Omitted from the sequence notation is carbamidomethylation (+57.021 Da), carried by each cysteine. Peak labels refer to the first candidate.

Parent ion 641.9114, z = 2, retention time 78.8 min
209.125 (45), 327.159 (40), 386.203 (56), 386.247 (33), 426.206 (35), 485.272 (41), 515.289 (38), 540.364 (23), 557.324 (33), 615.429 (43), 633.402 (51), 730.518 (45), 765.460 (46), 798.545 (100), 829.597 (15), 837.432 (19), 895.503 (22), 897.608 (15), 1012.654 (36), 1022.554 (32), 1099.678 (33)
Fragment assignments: 386.203: b4; 485.272: b5; 633.402: precursor-NH3++; 765.460: b8-NH3; 798.545: y7; 897.608: y8
First choice: ALSNVAILQLLK
Confidence: 60%
Could also be: -

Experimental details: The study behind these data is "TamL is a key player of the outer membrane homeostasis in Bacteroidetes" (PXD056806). Sample origin: Flavobacterium johnsoniae. Sample details: medium: CYE medium. Cleaved with trypsin. Instrument for these spectra: timsTOF Pro.